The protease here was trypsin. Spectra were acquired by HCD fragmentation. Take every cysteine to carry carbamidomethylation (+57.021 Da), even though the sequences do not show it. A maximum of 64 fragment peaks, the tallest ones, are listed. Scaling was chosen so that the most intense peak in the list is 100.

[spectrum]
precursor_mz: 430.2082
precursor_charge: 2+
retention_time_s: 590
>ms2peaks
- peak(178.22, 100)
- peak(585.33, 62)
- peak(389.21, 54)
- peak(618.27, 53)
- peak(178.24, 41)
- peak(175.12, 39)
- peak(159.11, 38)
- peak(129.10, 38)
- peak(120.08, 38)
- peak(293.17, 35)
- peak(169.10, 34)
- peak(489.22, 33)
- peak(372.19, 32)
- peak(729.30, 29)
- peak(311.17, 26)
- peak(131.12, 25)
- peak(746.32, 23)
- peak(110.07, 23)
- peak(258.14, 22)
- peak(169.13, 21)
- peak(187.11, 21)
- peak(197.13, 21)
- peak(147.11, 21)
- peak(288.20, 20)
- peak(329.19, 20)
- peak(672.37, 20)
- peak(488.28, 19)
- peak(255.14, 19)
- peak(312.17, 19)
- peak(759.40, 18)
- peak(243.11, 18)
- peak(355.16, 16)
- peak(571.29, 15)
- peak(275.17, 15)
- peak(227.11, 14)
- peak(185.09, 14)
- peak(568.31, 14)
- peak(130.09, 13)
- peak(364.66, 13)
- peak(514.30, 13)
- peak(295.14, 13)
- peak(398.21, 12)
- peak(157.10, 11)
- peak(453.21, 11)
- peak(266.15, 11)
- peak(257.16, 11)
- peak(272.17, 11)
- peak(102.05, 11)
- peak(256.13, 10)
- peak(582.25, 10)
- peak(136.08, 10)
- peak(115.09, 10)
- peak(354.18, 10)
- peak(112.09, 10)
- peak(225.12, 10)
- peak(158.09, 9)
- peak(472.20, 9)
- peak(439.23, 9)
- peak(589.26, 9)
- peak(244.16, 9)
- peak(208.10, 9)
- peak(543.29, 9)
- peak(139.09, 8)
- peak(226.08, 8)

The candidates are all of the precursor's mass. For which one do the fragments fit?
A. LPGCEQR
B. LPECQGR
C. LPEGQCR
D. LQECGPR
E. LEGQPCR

D, sequence LQECGPR.

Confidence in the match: 0.99
Fragment matches: 102.05 E immonium; 112.09 R-17 immonium; 158.09 y1-17; 175.12 y1; 225.12 b2-17; 255.14 y2-17; 272.17 y2; 312.17 y3-17; 329.19 y3; 364.66 y6-18^2; 472.20 y4-17; 489.22 y4; 618.27 y5; 729.30 y6-17; 746.32 y6
Likely also present: VSSPVNQK [z=2] - 147.11 y1; 187.11 b2; 275.17 y2; 389.21 y3; 488.28 y4; 585.33 y5; 672.37 y6; 759.40 y7